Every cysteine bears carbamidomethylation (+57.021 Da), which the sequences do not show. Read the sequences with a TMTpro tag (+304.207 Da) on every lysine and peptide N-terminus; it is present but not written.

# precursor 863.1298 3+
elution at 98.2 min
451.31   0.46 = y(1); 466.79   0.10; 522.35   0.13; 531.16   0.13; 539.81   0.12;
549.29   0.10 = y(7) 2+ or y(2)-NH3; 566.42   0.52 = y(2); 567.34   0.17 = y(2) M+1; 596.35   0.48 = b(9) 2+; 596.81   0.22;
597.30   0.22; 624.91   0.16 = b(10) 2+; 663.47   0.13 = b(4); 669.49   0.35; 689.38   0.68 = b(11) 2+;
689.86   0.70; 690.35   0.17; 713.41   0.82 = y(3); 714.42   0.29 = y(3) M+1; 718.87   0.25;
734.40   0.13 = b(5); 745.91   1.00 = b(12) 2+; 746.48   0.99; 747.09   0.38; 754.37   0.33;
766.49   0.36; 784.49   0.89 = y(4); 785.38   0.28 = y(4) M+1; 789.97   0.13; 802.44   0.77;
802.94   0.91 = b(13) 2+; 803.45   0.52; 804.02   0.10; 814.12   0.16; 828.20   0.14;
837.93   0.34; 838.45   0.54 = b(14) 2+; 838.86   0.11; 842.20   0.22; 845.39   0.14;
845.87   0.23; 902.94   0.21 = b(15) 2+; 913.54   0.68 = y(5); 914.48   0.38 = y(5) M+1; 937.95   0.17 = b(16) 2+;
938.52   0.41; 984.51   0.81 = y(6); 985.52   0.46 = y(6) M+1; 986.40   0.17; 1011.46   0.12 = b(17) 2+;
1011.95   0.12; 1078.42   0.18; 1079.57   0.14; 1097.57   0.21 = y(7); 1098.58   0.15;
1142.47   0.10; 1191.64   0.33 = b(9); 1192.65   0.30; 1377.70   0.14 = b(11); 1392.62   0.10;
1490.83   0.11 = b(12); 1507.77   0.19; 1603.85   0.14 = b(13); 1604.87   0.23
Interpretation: SISAADTQIGELIAEAM(ox)DK 99%
Modified residues: oxidation on M17
Chemical formula: C98[13C]14H189N23[15N]4O39S
Explained intensity: 55%
Cleavages seen: 12 of 18
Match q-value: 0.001
Termini: one end was not made by the enzyme

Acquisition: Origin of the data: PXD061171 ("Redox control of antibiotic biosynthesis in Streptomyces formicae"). The origin of the sample is Streptomyces formicae. Recorded for this sample: material: whole-cell biomass; medium: SFM agar; time: 5 days growth. Protease used: trypsin. Instrument: Orbitrap Eclipse; fragmentation: CID. Fragment tolerance: 0.5 m/z.